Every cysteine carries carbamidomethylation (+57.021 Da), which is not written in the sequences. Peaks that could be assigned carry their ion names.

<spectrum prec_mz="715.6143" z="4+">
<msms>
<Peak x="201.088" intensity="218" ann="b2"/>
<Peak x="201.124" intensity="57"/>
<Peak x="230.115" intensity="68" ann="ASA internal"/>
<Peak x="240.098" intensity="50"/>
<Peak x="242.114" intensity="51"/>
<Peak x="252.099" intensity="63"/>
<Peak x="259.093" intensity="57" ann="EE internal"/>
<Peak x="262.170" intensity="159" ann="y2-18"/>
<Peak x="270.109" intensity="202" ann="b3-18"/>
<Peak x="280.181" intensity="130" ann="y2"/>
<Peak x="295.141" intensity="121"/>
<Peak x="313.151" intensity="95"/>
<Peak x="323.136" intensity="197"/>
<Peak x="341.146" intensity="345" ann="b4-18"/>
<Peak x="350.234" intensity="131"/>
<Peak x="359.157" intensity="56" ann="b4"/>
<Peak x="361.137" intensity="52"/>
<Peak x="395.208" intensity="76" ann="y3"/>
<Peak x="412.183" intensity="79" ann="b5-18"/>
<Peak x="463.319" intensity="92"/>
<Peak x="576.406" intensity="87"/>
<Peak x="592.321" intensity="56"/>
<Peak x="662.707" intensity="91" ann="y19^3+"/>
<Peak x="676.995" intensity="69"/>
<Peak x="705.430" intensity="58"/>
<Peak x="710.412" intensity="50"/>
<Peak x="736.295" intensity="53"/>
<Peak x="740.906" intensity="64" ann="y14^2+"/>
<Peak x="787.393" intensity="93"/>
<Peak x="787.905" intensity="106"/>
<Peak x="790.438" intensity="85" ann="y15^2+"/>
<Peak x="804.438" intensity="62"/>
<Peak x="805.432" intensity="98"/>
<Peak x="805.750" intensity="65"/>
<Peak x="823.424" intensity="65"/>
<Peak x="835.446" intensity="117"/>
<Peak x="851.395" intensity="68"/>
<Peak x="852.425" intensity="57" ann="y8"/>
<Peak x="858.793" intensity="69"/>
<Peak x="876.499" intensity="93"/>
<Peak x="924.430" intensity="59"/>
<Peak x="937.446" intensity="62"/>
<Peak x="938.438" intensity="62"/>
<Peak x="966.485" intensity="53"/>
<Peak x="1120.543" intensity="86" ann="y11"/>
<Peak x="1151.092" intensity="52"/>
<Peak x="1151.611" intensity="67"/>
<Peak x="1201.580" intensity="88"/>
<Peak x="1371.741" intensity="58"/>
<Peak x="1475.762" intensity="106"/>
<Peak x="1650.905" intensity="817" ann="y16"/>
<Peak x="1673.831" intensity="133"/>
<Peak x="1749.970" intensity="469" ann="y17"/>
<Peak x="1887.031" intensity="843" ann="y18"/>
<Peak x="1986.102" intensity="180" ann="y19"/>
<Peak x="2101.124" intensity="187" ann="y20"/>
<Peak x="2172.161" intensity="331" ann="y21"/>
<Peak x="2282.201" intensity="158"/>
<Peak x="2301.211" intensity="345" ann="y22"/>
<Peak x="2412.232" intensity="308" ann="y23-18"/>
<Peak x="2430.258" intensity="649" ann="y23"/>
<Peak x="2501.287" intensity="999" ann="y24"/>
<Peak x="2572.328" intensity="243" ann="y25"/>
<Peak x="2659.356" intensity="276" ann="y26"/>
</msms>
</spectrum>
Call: EASAAEEADVHVAVVVR[Label:13C(6)]PGNAGLTDDEK[Label:2H(4)] (99%)
Modifications: a heavy SILAC label on R17 and a SILAC label on K28; Chemical formula: C113[13C]6H189[2H]4N35O46; Precursor error: -0.4 ppm; Bond coverage: 17 of 27; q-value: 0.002; From protein: Enolase-phosphatase E1 (ENOPH1, Q9UHY7); Taxon: Homo sapiens; Measured neutral mass: 2858.428 Da

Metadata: The sample was obtained from Homo sapiens. Protein digestion was performed with trypsin. Spectrometer: Q Exactive HF-X. Note that fragments of known charge are reported as if singly charged.